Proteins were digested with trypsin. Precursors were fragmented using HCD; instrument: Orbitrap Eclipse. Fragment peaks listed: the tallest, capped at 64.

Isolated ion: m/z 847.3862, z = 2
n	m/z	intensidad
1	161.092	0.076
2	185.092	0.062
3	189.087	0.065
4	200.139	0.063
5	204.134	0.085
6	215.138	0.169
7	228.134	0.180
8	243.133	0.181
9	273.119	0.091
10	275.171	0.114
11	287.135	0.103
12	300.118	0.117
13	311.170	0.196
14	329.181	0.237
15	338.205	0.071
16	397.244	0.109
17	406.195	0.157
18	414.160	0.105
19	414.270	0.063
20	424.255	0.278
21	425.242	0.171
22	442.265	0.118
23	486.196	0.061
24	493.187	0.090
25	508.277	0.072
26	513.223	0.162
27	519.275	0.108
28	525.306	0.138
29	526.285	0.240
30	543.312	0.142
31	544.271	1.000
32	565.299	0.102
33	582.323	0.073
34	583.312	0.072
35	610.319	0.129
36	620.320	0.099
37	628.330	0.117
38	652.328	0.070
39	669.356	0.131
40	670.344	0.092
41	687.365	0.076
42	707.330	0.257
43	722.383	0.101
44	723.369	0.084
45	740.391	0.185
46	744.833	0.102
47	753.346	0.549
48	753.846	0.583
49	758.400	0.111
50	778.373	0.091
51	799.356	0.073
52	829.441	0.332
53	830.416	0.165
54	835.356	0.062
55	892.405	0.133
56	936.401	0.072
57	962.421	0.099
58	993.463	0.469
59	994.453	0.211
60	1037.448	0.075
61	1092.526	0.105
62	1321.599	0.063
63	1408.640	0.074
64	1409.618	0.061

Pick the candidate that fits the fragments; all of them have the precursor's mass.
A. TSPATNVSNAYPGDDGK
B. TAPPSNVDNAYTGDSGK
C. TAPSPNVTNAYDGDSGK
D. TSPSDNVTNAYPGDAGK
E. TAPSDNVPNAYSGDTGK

TSPSDNVTNAYPGDAGK, choice D. In terms of matched b and y ions, the counts are 5 for A, 2 for B, 2 for C, 12 for D and 1 for E.

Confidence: 99%
Peak annotations: a2 (161.092) | b2 (189.087) | y2 (204.134) | y3 (275.171) | int. TNA (287.135) | int. PSD (300.118) | int. PSDN (414.160) | y6 (544.271) | y7 (707.330) | y15-NH3^2+ (744.833) | y15^2+ (753.346) | y15^2+ isotope (753.846) | y8 (778.373) | y9 (892.405) | y10 (993.463) | y11 (1092.526) | y13 (1321.599) | y14 (1408.640)